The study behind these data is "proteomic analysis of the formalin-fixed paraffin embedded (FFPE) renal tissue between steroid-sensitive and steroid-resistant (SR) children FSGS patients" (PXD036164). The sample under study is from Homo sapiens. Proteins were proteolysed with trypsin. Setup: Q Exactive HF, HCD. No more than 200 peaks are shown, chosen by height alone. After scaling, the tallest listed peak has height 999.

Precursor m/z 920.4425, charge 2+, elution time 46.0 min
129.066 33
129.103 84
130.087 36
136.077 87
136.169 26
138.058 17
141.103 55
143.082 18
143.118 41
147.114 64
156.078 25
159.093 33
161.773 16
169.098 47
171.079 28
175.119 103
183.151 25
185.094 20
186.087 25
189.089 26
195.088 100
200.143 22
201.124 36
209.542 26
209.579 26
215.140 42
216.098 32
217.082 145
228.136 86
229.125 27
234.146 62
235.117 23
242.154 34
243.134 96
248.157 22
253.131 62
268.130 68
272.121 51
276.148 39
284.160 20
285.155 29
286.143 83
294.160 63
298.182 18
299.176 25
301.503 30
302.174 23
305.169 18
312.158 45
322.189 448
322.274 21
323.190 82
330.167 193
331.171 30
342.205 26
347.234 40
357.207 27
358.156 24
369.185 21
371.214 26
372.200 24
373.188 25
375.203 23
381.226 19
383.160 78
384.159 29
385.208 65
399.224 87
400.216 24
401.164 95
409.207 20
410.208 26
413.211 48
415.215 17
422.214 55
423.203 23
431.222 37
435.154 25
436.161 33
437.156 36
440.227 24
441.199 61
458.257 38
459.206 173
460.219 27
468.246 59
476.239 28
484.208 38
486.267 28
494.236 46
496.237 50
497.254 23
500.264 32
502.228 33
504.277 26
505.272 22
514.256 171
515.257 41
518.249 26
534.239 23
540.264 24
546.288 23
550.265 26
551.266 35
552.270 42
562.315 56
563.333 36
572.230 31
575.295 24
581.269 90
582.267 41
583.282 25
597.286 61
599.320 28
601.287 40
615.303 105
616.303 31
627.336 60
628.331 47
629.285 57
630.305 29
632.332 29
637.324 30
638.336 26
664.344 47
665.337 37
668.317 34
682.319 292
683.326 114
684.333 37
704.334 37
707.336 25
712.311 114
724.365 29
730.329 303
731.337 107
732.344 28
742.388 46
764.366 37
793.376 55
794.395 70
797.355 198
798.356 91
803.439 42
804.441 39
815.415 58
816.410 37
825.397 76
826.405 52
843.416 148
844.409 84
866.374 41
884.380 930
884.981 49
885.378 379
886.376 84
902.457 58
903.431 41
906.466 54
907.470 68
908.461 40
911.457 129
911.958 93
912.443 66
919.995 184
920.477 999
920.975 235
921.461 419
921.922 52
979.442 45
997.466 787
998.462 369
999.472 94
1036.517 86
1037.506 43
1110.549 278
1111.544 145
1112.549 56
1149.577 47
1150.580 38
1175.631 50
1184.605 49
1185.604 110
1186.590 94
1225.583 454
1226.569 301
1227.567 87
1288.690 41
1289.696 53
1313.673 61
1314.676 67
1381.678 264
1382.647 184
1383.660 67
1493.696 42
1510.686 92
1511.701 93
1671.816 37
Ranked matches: {"TDLEK[Formyl]DIISDTSGDFR": "good, 90%"}
Precursor error: +9.3 ppm
Intensity explained: 51%
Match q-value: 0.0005
Labelled peaks: 884.380 (y8), 997.466 (y9), 1225.583 (y11), 322.189 (y2), 885.378 (y8 isotope), 998.462 (y9 isotope), 730.329 (b6), 682.319 (y6), 1110.549 (y10), 1381.678 (y12), 797.355 (y7), 330.167 (b3), 459.206 (b4), 514.256 (internal DLEK[Formyl]), 843.416 (b7), 217.082 (b2), 1111.544 (y10 isotope), 683.326 (y6 isotope), 712.311 (b6-H2O), 731.337 (b6 isotope), 615.303 (b5), 175.119 (y1), 243.134 (internal LE), 999.472 (y9 2nd isotope), 1511.701 (y13 isotope), 1510.686 (y13), 798.356 (y7 isotope), 581.269 (y5), 399.224 (internal LEK[Formyl]), 886.376 (y8 2nd isotope), 286.143 (internal EK[Formyl]), 323.190 (y2 isotope), 825.397 (b7-H2O), 268.130 (internal EK[Formyl]-H2O), 385.208 (internal K[Formyl]DI), 597.286 (b5-H2O), 441.199 (b4-H2O), 815.415 (a7), 1112.549 (y10 2nd isotope), 826.405 (b7-H2O isotope), 494.236 (y4), 312.158 (b3-H2O), 979.442 (y9-H2O), 1493.696 (y13-NH3), 215.140 (internal LE-CO), 866.374 (y8-H2O), 582.267 (y5 isotope), 515.257 (internal DLEK[Formyl] isotope), 684.333 (y6 2nd isotope), 201.124 (internal IS), 616.303 (b5 isotope), 331.171 (b3 isotope), 630.305 (b11²⁺), 732.344 (b6 2nd isotope), 189.089 (a2), 342.205 (internal DII), 302.174 (a3)